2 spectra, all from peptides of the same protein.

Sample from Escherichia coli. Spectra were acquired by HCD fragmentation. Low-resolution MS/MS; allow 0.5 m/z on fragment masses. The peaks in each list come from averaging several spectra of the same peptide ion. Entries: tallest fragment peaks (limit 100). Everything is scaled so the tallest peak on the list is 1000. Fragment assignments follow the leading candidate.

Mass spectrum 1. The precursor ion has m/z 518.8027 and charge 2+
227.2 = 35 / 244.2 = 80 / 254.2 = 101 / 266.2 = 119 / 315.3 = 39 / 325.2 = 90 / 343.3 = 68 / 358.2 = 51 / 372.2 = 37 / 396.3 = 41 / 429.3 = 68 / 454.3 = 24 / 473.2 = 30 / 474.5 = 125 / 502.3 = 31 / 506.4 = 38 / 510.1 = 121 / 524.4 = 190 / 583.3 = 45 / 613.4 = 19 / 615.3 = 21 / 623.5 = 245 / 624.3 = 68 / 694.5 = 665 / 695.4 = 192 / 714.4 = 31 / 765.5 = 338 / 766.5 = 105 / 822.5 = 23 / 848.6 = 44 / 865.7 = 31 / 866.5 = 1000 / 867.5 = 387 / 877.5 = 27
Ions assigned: {"266.2": "y(2) +L(+6.02)K", "524.4": "y(4) +EE", "623.5": "y(5) +V", "694.5": "y(6) +A", "765.5": "y(7) +A", "866.5": "y(8) +T", "343.3": "b(4)", "506.4": "y(4)-H2O", "848.6": "y(8)-H2O", "474.5": "y(9)-H2O++", "254.2": "b(3)-H2O", "325.2": "b(4)-H2O", "396.3": "b(5)-H2O", "244.2": "a(3)", "315.3": "a(4)", "510.1": "p-H2O++", "695.4": "y(6) isotope", "766.5": "y(7) isotope", "867.5": "y(8) isotope"}
Rank 1: AVTAAVEEL(+6.02)K
Posterior probability: 0.99
Not ruled out: none found

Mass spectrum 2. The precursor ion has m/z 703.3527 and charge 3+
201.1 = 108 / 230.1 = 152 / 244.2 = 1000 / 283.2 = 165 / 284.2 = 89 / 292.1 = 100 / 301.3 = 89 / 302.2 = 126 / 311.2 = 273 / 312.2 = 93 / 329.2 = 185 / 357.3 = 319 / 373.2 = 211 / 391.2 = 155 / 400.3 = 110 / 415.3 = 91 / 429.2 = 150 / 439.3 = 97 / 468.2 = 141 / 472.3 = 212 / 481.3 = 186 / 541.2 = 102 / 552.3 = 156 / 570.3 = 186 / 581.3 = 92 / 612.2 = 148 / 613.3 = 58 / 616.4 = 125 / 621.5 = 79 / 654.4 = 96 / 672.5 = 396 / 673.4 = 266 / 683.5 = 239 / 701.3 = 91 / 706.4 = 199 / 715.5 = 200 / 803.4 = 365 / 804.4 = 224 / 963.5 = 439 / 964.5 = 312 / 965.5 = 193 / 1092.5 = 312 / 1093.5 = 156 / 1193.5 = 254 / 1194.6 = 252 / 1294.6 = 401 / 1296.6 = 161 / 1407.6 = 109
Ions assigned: {"244.2": "y(2) +PK", "357.3": "y(3) +L", "472.3": "y(4) +D", "672.5": "y(6) +VT", "803.4": "y(7) +M", "963.5": "y(8) +C(+57.02)", "1092.5": "y(9) +E", "1193.5": "y(10) +T", "1294.6": "y(11) +T", "1407.6": "y(12) +I", "230.1": "b(3) +AAS", "329.2": "b(4) +V", "400.3": "b(5) +A", "570.3": "b(7) +GL", "701.3": "b(8) +M", "654.4": "y(6)-H2O", "311.2": "b(4)-H2O", "439.3": "b(6)-H2O", "552.3": "b(7)-H2O", "683.5": "b(8)-H2O", "301.3": "a(4)", "429.2": "a(6)", "804.4": "y(7) isotope", "964.5": "y(8) isotope", "1093.5": "y(9) isotope"}
Rank 1: AASVAGLMITTEC(+57.02)MVTDLPK
Posterior probability: 0.99
Not ruled out: none found

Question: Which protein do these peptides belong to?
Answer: Chaperonin GroEL (groEL, P0A6F5).

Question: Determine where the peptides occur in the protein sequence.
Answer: AVTAAVEELK (123-132), AASVAGLMITTECMVTDLPK (507-526).

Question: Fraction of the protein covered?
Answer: 30 of 548 residues covered (5%).